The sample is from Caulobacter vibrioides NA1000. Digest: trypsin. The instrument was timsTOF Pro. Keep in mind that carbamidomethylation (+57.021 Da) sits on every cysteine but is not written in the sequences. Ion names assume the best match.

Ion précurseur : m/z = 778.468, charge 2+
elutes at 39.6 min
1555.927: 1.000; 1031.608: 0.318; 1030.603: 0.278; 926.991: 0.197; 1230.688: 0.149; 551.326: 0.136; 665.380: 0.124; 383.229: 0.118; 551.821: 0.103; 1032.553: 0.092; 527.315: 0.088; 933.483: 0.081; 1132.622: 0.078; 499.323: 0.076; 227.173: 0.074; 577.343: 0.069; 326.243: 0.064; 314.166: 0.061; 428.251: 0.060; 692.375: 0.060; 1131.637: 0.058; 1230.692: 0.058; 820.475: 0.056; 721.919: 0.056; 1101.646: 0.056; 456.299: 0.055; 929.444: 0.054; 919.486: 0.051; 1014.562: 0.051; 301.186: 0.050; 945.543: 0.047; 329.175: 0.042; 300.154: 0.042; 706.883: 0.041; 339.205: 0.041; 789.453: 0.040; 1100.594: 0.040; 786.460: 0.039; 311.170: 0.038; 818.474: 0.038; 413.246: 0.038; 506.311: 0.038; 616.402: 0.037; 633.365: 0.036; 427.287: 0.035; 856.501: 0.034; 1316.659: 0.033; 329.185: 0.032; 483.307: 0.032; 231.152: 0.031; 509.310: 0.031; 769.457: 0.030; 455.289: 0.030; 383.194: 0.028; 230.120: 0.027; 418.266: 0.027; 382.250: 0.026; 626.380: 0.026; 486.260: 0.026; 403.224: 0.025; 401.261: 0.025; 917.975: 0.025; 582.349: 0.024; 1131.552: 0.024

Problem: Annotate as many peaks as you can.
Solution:
227.173 → b2
300.154 → internal VEA
326.243 → b3
428.251 → internal IKDA
455.289 → b4
506.311 → y4
551.326 → y10^2
577.343 → y5
665.380 → y12^2
692.375 → y6
721.919 → y13^2
769.457 → parent-H2O^2
820.475 → y7
1030.603 → y9
1031.608 → y9 M+1
1101.646 → y10
1230.688 → y11
1555.927 → parent

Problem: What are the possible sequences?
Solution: LLVEAPIKDAFLAR - secure, 99%